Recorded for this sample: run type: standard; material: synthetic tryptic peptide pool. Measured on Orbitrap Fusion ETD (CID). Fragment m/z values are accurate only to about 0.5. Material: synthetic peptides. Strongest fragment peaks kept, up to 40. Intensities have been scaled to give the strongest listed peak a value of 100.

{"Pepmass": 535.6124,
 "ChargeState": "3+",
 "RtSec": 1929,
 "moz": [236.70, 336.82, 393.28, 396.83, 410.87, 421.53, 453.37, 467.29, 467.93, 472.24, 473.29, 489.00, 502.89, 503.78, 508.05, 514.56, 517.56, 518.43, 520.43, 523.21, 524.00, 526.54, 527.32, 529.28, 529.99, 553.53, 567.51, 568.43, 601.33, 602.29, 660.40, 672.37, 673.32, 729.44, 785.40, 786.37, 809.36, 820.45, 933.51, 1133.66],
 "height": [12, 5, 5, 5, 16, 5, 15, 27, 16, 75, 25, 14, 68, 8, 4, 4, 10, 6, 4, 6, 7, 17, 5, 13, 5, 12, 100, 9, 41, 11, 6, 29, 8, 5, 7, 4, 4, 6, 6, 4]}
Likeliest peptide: AGLRYVC(cam)LAEPAER (90%)
Mods: carbamidomethylation on C7
Chemical formula: C69H113N21O21S
Monoisotopic mass: 1603.8141 Da
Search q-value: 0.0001
Order taken from the database: A1-V6, P11-R14
Peaks accounted for: 236.70 y4++; 336.82 y6++; 393.28 y7++; 410.87 b7++; 467.29 b8++; 472.24 y4; 502.89 b9++; 567.51 b10++; 601.33 y5; 602.29 y5 isotope; 660.40 b6; 672.37 y6; 785.40 y7; 786.37 y7 isotope; 820.45 b7; 933.51 b8; 1133.66 b10